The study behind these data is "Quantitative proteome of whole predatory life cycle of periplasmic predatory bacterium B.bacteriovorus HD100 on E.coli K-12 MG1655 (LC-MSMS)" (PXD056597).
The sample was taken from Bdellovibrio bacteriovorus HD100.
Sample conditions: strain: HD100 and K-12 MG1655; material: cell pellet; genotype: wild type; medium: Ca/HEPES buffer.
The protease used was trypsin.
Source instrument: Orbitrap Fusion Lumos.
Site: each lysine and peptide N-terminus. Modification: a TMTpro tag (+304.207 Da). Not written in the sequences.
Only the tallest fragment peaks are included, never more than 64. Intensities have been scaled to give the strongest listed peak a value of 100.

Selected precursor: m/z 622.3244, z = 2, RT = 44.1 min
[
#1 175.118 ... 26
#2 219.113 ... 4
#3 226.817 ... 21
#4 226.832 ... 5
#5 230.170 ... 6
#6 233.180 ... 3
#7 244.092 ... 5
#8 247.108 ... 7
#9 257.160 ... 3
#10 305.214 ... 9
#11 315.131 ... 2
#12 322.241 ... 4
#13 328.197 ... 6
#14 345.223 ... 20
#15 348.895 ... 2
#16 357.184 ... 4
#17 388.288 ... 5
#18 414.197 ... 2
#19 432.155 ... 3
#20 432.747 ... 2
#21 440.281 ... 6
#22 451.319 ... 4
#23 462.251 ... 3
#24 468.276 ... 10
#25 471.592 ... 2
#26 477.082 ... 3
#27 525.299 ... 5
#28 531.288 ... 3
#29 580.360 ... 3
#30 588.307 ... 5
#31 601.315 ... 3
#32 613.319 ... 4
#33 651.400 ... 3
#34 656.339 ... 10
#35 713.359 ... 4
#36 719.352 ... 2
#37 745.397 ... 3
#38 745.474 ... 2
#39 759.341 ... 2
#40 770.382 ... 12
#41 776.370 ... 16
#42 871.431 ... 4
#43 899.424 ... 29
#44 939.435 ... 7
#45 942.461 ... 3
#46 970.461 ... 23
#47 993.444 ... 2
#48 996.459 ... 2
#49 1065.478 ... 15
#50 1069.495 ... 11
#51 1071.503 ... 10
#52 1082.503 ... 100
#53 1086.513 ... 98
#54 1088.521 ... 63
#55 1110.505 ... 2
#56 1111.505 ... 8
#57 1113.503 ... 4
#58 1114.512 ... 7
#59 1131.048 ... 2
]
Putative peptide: YGMGGEAVR 0.99
Formula: C47[13C]7H87N13[15N]2O16S
Intensity explained: 33%
From protein: DNA-directed RNA polymerase subunit beta' (rpoC, Q6MJ10)
Stretches of unproven order: none
Peak identities:
y1	175.118
internal GGE	244.092
y2-NH3	257.160
intact tag	305.214
internal GGEA	315.131
y3-NH3	328.197
y3	345.223
a1	440.281
b1	468.276
b2	525.299
y5	531.288
y6	588.307
parent-H2O 2+	613.319
b3	656.339
b4	713.359
y7	719.352
y8-NH3	759.341
b5	770.382
y8	776.370
a6	871.431
b6	899.424
a7	942.461
b7	970.461